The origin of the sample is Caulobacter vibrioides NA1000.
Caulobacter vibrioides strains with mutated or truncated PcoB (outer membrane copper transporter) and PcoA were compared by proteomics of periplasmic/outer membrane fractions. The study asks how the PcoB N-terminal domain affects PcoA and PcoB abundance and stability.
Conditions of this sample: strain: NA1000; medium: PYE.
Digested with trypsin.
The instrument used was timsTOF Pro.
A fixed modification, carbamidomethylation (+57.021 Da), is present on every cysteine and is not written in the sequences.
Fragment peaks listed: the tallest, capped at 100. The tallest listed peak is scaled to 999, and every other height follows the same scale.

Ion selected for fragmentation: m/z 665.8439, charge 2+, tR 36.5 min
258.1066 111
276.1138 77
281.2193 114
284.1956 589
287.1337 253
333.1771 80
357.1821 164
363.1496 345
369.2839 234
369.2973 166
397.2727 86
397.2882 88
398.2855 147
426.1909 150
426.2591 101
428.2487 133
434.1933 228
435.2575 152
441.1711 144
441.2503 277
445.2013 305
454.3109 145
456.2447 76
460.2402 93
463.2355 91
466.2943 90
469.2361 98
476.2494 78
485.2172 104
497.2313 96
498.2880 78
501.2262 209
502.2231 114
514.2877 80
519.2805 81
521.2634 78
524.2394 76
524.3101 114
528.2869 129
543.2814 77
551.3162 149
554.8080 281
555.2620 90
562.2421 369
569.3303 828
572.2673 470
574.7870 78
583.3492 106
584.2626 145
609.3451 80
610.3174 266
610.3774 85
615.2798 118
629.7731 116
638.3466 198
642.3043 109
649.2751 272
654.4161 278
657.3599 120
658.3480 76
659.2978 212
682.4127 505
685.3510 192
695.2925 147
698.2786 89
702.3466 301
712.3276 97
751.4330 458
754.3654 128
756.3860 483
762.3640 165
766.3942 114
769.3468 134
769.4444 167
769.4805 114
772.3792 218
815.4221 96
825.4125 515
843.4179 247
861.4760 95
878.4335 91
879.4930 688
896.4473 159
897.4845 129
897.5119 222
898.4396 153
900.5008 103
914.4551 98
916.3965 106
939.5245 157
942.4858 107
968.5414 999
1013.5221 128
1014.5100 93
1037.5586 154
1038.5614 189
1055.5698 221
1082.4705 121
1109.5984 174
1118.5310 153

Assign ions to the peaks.
276.1138 (y3), 363.1496 (y4), 434.1933 (y5), 562.2421 (y6), 649.2751 (y7), 762.3640 (y8), 1118.5310 (y12), 284.1956 (b3), 397.2882 (b4), 454.3109 (b5), 569.3303 (b6), 682.4127 (b7), 769.4444 (b8), 897.5119 (b9), 968.5414 (b10), 1055.5698 (b11), 258.1066 (y3-H2O), 916.3965 (y10-H2O), 551.3162 (b6-H2O), 751.4330 (b8-H2O), 879.4930 (b9-H2O), 1037.5586 (b11-H2O), 1038.5614 (b11-NH3), 1109.5984 (b12-NH3), 369.2839 (a4), 654.4161 (a7), 287.1337 (SQA internal)

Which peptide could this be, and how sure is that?
IVAIGDLSQASAGE 0.99

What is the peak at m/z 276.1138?
At m/z 276.1138: y3, corresponding to the last 3 residues (AGE), charge 1+.

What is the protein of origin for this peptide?
Dihydroorotase (CCNA_00392, A0A0H3C5S1), residues 32 to 45.

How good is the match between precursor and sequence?
Theoretical m/z 665.8461; mass error -3.3 ppm.

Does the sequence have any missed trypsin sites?
No missed cleavages.